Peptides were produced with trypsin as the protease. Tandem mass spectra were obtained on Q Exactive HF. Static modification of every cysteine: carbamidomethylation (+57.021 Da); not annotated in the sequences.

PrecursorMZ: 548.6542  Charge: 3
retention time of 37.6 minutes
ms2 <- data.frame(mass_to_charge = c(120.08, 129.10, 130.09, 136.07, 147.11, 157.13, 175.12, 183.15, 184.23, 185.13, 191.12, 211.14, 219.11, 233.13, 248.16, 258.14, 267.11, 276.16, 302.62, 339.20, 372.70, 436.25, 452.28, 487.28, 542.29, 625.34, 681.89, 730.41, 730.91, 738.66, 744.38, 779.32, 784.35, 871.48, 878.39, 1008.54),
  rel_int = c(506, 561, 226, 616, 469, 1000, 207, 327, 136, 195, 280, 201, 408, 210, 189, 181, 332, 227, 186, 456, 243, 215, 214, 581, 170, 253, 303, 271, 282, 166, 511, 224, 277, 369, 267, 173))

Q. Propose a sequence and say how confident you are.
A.
1. ALPLQIHPDKALAEK: 0.99

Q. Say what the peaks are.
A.
129.10,y_1-H2O
130.09,y_1-NH3
147.11,y_1
157.13,a_2
185.13,b_2
258.14,y_2-H2O
276.16,y_2
339.20,int PLQ
436.25,y_8 2+
452.28,int LPLQ
487.28,y_13 3+
625.34,y_11 2+
681.89,y_12 2+
730.41,y_13 2+
730.91,y_13 2+ isotope
871.48,y_8
1008.54,y_9